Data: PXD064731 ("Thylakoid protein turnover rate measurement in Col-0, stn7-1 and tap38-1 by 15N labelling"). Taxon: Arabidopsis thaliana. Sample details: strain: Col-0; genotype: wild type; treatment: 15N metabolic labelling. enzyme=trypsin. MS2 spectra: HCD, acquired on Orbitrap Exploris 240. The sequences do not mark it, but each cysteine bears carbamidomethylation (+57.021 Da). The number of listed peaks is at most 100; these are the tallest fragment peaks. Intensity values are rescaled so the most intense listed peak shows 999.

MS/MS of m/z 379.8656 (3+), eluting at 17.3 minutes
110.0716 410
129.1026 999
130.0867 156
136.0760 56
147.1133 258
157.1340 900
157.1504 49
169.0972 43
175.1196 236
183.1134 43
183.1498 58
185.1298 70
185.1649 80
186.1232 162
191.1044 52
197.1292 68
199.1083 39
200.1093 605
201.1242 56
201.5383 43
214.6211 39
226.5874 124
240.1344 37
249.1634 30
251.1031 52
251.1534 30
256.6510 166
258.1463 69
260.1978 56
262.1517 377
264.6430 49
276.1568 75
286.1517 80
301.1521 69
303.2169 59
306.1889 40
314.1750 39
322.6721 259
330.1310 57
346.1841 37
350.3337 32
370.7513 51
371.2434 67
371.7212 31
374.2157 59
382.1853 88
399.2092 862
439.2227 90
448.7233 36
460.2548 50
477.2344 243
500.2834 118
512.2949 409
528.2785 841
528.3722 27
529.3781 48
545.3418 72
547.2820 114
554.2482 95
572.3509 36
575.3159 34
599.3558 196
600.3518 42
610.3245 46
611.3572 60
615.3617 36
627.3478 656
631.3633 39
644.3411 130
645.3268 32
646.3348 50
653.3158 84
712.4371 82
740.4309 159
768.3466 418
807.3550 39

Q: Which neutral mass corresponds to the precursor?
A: 1136.575 Da [(m/z − 1.00728) × 3].

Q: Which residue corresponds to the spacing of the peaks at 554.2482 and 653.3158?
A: The gap is 99.0676, which matches valine (V), residue mass 99.0684.

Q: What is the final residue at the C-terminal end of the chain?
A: Lysine (K)

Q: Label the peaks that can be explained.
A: [(129.1026, "y1-H2O"), (130.0867, "y1-NH3"), (136.0760, "immonium Y"), (147.1133, "y1"), (157.1340, "a2"), (185.1298, "b2"), (258.1463, "y2-H2O"), (276.1568, "y2"), (301.1521, "internal-GKD"), (330.1310, "internal-DVD"), (439.2227, "y3"), (448.7233, "y7++"), (477.2344, "y8++"), (554.2482, "y4"), (653.3158, "y5"), (768.3466, "y6")]

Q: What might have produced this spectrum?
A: AIGKDVDYEK, probability 0.99

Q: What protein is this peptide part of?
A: ATP-dependent zinc metalloprotease FTSH 5, chloroplastic (FTSH5, Q9FH02), residues 437 to 446; the same sequence is also encoded elsewhere (other genes: 3).